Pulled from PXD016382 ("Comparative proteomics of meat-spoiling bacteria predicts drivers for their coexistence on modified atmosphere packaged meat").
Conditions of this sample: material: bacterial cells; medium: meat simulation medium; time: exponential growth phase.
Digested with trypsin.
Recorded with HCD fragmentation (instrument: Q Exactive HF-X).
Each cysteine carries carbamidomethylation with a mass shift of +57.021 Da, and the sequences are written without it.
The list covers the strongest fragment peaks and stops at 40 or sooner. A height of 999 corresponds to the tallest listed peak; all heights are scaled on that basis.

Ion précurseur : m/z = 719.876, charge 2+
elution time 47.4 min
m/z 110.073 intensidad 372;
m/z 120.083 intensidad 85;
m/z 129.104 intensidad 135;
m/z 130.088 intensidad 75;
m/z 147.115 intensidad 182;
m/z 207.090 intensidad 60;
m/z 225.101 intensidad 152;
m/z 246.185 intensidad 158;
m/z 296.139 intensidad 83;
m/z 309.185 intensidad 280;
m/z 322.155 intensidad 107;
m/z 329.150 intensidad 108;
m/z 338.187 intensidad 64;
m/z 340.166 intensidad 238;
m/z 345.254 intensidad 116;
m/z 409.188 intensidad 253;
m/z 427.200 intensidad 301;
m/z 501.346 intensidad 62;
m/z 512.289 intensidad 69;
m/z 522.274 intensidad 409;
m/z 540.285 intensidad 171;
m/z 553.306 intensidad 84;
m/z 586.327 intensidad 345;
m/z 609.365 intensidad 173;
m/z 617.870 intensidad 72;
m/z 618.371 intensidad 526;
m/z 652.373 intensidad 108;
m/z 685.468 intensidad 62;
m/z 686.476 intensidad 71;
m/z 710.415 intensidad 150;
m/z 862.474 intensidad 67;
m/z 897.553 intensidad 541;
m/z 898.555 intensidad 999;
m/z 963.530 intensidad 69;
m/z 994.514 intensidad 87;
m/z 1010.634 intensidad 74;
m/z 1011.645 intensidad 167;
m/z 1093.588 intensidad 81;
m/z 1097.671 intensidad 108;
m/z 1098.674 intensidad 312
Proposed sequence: VNDFTYIPVDQK 90%
PTMs: none; Formula: C66H99N15O21; Explained intensity: 14%; Bond coverage: 5 of 11; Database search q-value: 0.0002; Organism: Carnobacterium maltaromaticum; Stretches of unproven order: V1-D3, Y6-I7, P8-Q11
Identified fragments: 586.327 [y5], 147.115 [y1], 129.104 [y1-18], 329.150 [b3], 120.083 [imm(F)], 130.088 [y1-17], 963.530 [y8], 862.474 [y7]
Likely also present: TTHSIPDALGVVVK, charge 2, m/z 718.92; its peaks: 246.185 [y2], 340.166 [b3], 345.254 [y3], 427.200 [b4], 501.346 [y5], 540.285 [b5], 685.468 [y7], 897.553 [y9], 1010.634 [y10], 1097.671 [y11]